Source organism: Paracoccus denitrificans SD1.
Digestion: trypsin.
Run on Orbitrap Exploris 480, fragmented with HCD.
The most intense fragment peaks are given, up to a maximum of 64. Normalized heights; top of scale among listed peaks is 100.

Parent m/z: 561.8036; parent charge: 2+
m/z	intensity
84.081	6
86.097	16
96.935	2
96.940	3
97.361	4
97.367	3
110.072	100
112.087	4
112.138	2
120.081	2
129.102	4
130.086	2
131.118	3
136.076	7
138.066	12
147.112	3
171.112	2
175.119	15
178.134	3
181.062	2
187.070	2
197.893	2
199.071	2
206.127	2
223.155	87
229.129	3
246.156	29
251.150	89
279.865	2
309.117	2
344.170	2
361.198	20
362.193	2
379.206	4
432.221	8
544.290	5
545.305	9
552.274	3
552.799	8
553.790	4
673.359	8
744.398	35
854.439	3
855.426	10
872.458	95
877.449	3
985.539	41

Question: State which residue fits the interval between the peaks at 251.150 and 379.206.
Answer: Here the gap is 128.056, a match for glutamine (Q) with its residue mass of 128.059.

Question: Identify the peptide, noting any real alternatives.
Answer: {"HLQAQLGEAR": "99%"}

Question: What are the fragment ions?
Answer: 86.097 immonium L/I; 110.072 immonium H; 112.087 immonium R-NH3; 171.112 int LG; 175.119 y(1)+; 187.070 int GE; 223.155 a(2)+; 229.129 y(2)-NH3+; 246.156 y(2)+; 251.150 b(2)+; 361.198 b(3)-H2O+; 379.206 b(3)+; 432.221 y(4)+; 545.305 y(5)+; 552.799 precursor-H2O++; 673.359 y(6)+; 744.398 y(7)+; 854.439 y(8)-H2O+; 855.426 y(8)-NH3+; 872.458 y(8)+; 877.449 b(8)+; 985.539 y(9)+

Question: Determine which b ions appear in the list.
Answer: b2, b3 and b8.

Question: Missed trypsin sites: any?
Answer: No.

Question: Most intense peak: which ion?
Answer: The ion observed at m/z 110.072 is immonium H. It represents the immonium ion of histidine.